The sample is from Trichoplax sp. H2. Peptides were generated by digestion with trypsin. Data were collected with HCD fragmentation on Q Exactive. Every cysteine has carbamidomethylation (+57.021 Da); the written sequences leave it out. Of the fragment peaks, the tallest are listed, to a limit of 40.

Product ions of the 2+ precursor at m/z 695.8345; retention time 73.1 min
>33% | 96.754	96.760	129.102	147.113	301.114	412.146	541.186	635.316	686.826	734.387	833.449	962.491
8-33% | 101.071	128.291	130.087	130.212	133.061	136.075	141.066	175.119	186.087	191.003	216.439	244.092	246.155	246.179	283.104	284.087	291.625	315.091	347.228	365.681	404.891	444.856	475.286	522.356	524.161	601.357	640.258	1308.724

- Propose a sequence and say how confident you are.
  QGDQEVVCGATVK
Assignment confidence: high

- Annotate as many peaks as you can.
  * 147.11 = y1
* 246.18 = y2
* 347.23 = y3
* 475.29 = y5
* 635.32 = y6
* 734.39 = y7
* 833.45 = y8
* 962.49 = y9
* 186.09 = b2
* 301.11 = b3
* 129.10 = y1-H2O
* 130.09 = y1-NH3
* 283.10 = b3-H2O
* 284.09 = b3-NH3
* 412.15 = b4-NH3
* 541.19 = b5-NH3
* 640.26 = b6-NH3
* 101.07 = a1
* 686.83 = precursor-H2O^2+
* 244.09 = internal DQ

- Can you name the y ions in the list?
  y1, y2, y3, y5, y6, y7, y8 and y9.

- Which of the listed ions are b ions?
  b2 and b3.

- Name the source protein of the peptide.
  glycerol-3-phosphate dehydrogenase (TRIADDRAFT_64277, B3S890, Trichoplax adhaerens), residues 231 to 243.